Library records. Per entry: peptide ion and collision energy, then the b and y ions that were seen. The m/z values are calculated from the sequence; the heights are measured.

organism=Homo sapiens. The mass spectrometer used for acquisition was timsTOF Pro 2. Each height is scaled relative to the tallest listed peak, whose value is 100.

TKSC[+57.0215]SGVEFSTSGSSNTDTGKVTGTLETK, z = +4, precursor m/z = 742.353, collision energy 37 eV
	248.160  28 y2+
	375.206  25 y7++
	425.192  68 b8++
	477.213  44 b4+
	490.287  52 y4+
	542.242  69 b10++
	564.245  29 b5+
	567.822  17 y11++
	591.335  19 y5+
	621.266  37 b6+
	648.356  39 y6+
	675.859  46 y13++
	708.309  28 b14++
	720.334  40 b7+
	732.881  56 y14++
	749.404  5 y7+
	776.397  44 y15++
	819.913  37 y16++
	848.423  100 y17++
	848.472  30 y8+
	849.377  49 b8+
	891.939  40 y18++
	942.463  36 y19++
	976.567  31 y9+
	985.979  31 y20++
	996.445  31 b9+
	1033.589  9 y10+
	1059.513  32 y21++
	1083.478  10 b10+
	1124.035  37 y22++
	1134.636  9 y11+
	1184.525  29 b11+
	1249.663  4 y12+
	1350.711  4 y13+
	1502.643  10 b15+
	1695.840  18 y17+

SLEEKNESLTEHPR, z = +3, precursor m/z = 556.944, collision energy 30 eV
	272.172  83 y2+
	376.706  83 y6++
	409.231  68 y3+
	459.209  80 b4+
	515.756  93 b9++
	538.273  94 y4+
	541.765  98 y9++
	566.280  81 b10++
	587.304  38 b5+
	605.812  59 y10++
	639.321  100 y5+
	670.334  56 y11++
	699.331  88 b12++
	701.346  63 b6+
	734.855  48 y12++
	747.857  73 b13++
	752.405  52 y6+
	830.389  41 b7+
	839.437  87 y7+
	917.421  36 b8+
	968.480  44 y8+
	1030.505  60 b9+
	1082.522  45 y9+
	1260.595  37 b11+

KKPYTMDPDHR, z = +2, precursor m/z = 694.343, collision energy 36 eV
	312.178  53 y2+
	524.258  88 y4+
	864.428  62 b7+
	871.373  93 y7+
	1076.508  82 b9+
	1131.489  100 y9+

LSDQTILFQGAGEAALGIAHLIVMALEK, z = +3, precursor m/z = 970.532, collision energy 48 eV
	658.341  79 b6+
	704.423  100 y13++
	803.470  51 y7+
	1124.650  72 y10+
	1183.169  97 y23++

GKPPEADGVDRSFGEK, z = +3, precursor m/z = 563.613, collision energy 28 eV
	497.751  22 y9++
	509.272  15 b5+
	655.305  5 y12++
	703.831  43 y13++
	723.378  11 y6+
	752.357  100 b8+
	771.863  17 b15++
	838.405  14 y7+
	994.495  6 y9+
	1180.559  2 y11+
	1309.602  12 y12+

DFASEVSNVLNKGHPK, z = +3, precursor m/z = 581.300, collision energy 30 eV
	244.166  52 y2+
	263.103  22 b2+
	334.140  24 b3+
	381.224  30 y3+
	438.246  22 y4+
	446.772  3 y8++
	503.793  37 y9++
	547.309  27 y10++
	550.214  26 b5+
	566.341  7 y5+
	596.844  100 y11++
	661.365  95 y12++
	680.384  22 y6+
	704.881  54 y13++
	740.399  98 y14++
	793.468  43 y7+
	892.536  25 y8+
	1006.579  18 y9+
	1093.611  20 y10+
	1192.680  21 y11+
	1321.722  14 y12+
	1408.754  7 y13+

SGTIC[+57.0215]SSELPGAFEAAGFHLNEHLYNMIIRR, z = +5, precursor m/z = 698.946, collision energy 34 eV
	519.223  73 b5+
	539.813  30 y8++
	606.255  19 b6+
	608.343  57 y9++
	688.429  33 y5+
	693.287  37 b7+
	729.885  69 y11++
	786.427  71 y12++
	822.330  82 b8+
	854.957  61 y13++
	928.491  100 y14++
	935.414  14 b9+
	957.002  7 y15++
	965.535  25 y7+
	992.520  44 y16++
	1028.039  59 y17++
	1032.467  28 b10+
	1089.488  41 b11+
	1092.560  94 y18++
	1160.525  33 b12+
	1166.094  28 y19++
	1201.613  6 y20++
	1230.124  49 y21++